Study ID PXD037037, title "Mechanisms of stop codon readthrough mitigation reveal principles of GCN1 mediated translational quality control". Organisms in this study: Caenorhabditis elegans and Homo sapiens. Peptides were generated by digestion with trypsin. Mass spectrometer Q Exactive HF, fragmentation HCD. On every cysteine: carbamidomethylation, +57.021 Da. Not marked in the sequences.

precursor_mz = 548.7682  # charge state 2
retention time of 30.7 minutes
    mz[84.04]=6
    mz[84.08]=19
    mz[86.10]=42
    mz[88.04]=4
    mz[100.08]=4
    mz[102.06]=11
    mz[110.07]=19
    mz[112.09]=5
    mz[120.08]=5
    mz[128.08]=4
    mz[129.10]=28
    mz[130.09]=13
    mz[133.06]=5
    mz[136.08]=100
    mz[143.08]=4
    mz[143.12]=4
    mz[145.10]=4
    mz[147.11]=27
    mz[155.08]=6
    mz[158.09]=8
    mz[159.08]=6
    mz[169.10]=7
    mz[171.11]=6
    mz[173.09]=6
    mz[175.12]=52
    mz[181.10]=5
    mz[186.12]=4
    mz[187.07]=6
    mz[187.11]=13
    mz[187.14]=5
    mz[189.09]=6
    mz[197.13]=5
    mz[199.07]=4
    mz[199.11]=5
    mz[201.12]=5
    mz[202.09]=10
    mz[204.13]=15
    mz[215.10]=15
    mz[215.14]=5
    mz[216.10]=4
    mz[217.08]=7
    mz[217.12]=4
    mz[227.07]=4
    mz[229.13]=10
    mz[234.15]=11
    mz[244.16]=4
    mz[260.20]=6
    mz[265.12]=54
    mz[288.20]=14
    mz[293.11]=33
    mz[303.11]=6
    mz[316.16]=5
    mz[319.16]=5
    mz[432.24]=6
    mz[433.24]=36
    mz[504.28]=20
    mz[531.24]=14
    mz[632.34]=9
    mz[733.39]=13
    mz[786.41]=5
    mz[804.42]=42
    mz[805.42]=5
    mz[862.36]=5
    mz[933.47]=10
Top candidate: YEATQSQ(deam)IR 0.95
Modified residues: deamidation on Q7 | Formula: C46H73N13O18 | Calculated mass: 1095.5197 Da | Precursor error: +2.0 ppm | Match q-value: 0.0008 | Source protein: Large ribosomal subunit protein uL4 (rpl-4, O02056) | Organism: Caenorhabditis elegans | Observed mass: 1095.522 Da
Ion assignments:
mz,ion
175.12,y1
288.20,y2
504.28,y4
632.34,y5
733.39,y6
804.42,y7
933.47,y8
293.11,b2
158.09,y1-NH3
786.41,y7-H2O
265.12,a2
145.10,internal AT-CO
155.08,internal AT-H2O
173.09,internal AT
189.09,internal SQ(deam)-CO
199.07,internal SQ(deam)-H2O
216.10,internal QS
217.08,internal SQ(deam)
84.04,immonium E-H2O
86.10,immonium L/I
102.06,immonium E
112.09,immonium R-NH3
136.08,immonium Y